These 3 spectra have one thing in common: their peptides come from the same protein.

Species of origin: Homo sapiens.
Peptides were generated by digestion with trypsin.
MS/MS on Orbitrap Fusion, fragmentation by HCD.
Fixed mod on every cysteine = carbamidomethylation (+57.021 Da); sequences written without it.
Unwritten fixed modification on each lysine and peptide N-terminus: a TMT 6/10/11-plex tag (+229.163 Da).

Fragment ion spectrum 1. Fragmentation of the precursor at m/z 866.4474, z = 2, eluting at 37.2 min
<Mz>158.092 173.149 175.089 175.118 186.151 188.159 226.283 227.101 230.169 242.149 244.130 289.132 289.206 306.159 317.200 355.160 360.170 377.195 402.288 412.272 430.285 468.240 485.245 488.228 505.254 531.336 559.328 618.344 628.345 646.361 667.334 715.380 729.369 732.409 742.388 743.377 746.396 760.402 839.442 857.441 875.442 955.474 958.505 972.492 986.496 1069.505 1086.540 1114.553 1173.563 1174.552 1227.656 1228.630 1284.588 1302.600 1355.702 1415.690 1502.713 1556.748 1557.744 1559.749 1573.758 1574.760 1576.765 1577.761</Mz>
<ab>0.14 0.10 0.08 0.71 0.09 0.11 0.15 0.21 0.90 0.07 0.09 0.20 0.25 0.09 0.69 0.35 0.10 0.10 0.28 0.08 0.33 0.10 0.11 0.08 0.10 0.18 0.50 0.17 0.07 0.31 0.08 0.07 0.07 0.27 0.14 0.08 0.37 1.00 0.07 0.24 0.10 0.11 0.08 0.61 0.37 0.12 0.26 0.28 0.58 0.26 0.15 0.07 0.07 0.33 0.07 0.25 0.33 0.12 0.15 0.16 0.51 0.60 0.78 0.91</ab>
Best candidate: SLESNPEQLQAMR
Confidence: 0.99
Close rivals: none in contention
What each peak is: 760.402 b5, 230.169 whole tag, 175.118 y1, 317.200 b1, 972.492 y8, 1173.563 y10, 559.328 b3, 986.496 b7, 746.396 y6, 355.160 internal-PEQ, 430.285 b2, 1302.600 y11, 646.361 b4, 1114.553 b8, 402.288 a2, 732.409 a5, 1086.540 y9, 1415.690 y12, 289.206 a1, 227.101 internal-PE, 289.132 y2-NH3, 531.336 a3, 618.344 y5, 158.092 y1-NH3, 742.388 b5-H2O, 1069.505 y9-NH3, 955.474 y8-NH3, 505.254 y4, 377.195 y3, 360.170 y3-NH3, 875.442 y7, 468.240 internal-PEQL, 306.159 y2, 743.377 b5-NH3, 958.505 a7, 412.272 b2-H2O, 488.228 y4-NH3, 729.369 y6-NH3, 1355.702 b10, 628.345 b4-H2O, 839.442 b6-H2O, 242.149 internal-QL, 1284.588 y11-H2O

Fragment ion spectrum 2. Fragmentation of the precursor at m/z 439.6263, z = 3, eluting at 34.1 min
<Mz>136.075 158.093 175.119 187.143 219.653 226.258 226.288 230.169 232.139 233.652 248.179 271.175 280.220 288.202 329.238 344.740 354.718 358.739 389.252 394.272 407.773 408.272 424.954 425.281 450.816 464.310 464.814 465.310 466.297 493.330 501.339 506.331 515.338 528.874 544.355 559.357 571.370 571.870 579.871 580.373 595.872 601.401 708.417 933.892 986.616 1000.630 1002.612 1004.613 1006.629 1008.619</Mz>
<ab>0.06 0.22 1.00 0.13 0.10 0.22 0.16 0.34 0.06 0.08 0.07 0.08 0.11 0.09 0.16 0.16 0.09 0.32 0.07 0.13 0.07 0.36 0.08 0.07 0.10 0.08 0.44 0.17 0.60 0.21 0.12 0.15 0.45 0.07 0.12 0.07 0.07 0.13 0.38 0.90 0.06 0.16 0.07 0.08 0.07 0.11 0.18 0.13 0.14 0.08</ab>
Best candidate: KEVLTLR
Confidence: 0.95
Close rivals: none in contention
What each peak is: 175.119 y1, 515.338 b5 2+, 464.814 b4 2+, 408.272 b3 2+, 230.169 whole tag, 358.739 b2 2+, 158.093 y1-NH3, 601.401 y5, 506.331 b5-H2O 2+, 288.202 y2, 271.175 y2-NH3, 389.252 y3

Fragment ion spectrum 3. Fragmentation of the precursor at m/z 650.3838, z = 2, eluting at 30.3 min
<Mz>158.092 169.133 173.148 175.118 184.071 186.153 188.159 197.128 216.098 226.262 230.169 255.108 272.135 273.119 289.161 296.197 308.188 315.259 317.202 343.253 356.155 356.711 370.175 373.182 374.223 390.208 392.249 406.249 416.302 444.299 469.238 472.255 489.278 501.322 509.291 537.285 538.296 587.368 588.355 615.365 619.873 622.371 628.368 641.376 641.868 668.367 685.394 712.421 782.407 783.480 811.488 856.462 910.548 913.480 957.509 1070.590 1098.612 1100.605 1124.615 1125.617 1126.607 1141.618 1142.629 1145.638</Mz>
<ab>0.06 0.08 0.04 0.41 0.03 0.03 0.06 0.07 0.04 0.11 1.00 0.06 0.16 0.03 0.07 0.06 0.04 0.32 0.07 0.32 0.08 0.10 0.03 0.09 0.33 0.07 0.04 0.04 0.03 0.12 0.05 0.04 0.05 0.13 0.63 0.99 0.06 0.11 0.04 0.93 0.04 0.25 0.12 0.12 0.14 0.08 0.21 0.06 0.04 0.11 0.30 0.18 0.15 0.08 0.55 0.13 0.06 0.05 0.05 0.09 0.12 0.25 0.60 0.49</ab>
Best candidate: ITGNPVVTNR
Confidence: 0.99
Close rivals: none in contention
What each peak is: 230.169 whole tag, 615.365 b4, 957.509 y9, 175.118 y1, 315.259 a1, 343.253 b1, 811.488 b6, 685.394 y6, 856.462 y8, 272.135 y2-NH3, 910.548 b7, 641.868 precursor-NH3 2+, 501.322 b3, 444.299 b2, 641.376 precursor-H2O 2+, 587.368 a4, 373.182 y3-NH3, 169.133 internal-PV-CO, 668.367 y6-NH3, 197.128 internal-PV, 289.161 y2, 390.208 y3, 158.092 y1-NH3, 255.108 internal-TGN-H2O, 296.197 internal-PVV, 712.421 b5, 489.278 y4, 472.255 y4-NH3, 216.098 internal-TN, 782.407 y7-NH3, 273.119 internal-TGN, 416.302 a2

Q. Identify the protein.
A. Helicase MOV-10 (MOV10, Q9HCE1).

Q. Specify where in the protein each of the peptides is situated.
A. KEVLTLR (148-154), ITGNPVVTNR (261-270), SLESNPEQLQAMR (496-508).

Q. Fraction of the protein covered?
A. 30 of the 1003 residues, or 3%.